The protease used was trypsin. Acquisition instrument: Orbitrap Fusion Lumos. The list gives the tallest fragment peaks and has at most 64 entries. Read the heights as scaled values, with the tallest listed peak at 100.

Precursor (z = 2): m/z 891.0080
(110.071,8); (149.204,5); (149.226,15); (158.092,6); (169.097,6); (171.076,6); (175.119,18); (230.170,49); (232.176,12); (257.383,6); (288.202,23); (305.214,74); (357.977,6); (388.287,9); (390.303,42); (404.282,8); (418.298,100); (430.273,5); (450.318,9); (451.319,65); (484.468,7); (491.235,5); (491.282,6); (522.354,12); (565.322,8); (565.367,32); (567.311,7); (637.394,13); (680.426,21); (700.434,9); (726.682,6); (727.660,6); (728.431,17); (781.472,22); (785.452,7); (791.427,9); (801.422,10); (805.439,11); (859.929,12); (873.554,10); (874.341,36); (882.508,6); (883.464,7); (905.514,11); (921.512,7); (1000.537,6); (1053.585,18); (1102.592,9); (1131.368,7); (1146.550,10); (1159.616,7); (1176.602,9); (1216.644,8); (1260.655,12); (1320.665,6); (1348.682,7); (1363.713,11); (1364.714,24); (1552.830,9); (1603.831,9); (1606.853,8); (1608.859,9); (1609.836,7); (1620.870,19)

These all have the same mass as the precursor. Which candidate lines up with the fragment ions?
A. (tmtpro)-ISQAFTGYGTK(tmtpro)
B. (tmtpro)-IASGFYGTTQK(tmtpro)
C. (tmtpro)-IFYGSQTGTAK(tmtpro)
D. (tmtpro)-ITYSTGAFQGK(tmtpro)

Pick C, (tmtpro)-IFYGSQTGTAK(tmtpro). Series b and y, matched ions: 3 for A, 6 for B, 12 for C and 3 for D.

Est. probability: 0.99
Peaks accounted for: [(418.30, "b1"), (305.21, "whole tag"), (451.32, "y1"), (390.30, "a1"), (565.37, "b2"), (781.47, "y5"), (680.43, "y4"), (1053.59, "y8"), (728.43, "b3"), (522.35, "y2"), (1363.71, "y10"), (700.43, "a3"), (1216.64, "y9"), (785.45, "b4"), (1000.54, "b6")]